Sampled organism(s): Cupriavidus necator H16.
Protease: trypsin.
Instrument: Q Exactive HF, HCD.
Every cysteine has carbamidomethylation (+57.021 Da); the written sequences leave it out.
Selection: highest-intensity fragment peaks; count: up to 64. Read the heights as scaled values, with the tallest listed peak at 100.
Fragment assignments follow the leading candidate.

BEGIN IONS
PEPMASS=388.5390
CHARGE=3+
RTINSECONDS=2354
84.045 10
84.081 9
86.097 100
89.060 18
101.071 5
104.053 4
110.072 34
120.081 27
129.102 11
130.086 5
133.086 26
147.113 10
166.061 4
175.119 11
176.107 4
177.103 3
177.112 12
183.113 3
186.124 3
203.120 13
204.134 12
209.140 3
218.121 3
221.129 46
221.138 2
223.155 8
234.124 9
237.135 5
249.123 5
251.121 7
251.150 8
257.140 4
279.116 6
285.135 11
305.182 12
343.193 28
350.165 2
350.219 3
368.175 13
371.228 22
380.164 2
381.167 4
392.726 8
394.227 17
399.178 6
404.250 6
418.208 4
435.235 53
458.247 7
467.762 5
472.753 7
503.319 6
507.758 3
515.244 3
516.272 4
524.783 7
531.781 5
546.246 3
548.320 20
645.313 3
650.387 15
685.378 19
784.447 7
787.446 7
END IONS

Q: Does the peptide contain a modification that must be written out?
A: No, nothing to report.

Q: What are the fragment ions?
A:
ion	m/z
L/I immonium	86.097
M immonium	104.053
H immonium	110.072
F immonium	120.081
y1	175.119
internal VH-CO	209.140
y3++	218.121
a2	221.129
internal HI-CO	223.155
internal VH	237.135
b2	249.123
internal FM-CO	251.121
internal HI	251.150
internal FM	279.116
y5++	343.193
internal VHI	350.219
internal MVH	368.175
b3	380.164
y6++	392.726
y3-NH3	418.208
y3	435.235
y7++	458.247
internal FMVH	515.244
y8++	531.781
y4	548.320
y5	685.378
y6	784.447

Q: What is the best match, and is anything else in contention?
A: TFMVHIPYR
Certainty: almost certain
Other contenders: none
Another precursor seems to contribute: INFHFVVTGK [z=3] - y1 147.113, y2 204.134, y3 305.182, y4 404.250, y5 503.319, y6 650.387, y7 787.446